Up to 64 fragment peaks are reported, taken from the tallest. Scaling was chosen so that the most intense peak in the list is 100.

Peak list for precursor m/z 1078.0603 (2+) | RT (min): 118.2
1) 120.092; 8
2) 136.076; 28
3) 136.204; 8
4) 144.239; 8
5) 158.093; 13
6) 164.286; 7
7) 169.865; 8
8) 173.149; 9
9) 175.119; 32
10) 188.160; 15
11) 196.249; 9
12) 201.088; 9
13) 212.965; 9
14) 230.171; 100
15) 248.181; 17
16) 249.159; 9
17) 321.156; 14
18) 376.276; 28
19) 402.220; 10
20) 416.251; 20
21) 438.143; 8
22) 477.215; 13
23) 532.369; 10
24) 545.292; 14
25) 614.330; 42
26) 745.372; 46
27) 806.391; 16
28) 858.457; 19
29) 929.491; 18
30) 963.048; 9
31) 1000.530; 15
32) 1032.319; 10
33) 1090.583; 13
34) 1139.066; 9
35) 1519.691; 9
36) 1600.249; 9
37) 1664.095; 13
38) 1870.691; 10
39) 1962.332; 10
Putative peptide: (+229.16)-WEAEIAANIQADYLYR [0.99]
Molecular formula: C96[13C]4H148N23[15N]O29 | Theoretical neutral mass: 2154.0949 Da | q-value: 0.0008 | Organism: Mus musculus | Measured neutral mass: 2154.106 Da
Peak assignments: imm. Y = 136.076 | y1-NH3 = 158.093 | y1 = 175.119 | whole tag = 230.171 | y2-NH3 = 321.156 | b1 = 416.251 | b2 = 545.292 | y4 = 614.330 | b4 = 745.372 | b5 = 858.457 | b6 = 929.491 | b7 = 1000.530

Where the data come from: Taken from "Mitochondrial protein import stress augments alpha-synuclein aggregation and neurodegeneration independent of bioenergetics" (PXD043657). organism=Mus musculus. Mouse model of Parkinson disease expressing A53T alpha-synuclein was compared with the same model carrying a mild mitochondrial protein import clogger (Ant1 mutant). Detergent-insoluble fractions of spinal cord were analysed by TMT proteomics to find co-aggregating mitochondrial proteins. Sample conditions: material: spinal cord, Triton X-100 insoluble fraction; extract: 0.5% Triton X-100 insoluble fraction. Peptides were generated by digestion with trypsin. Instrument | Orbitrap Fusion Lumos.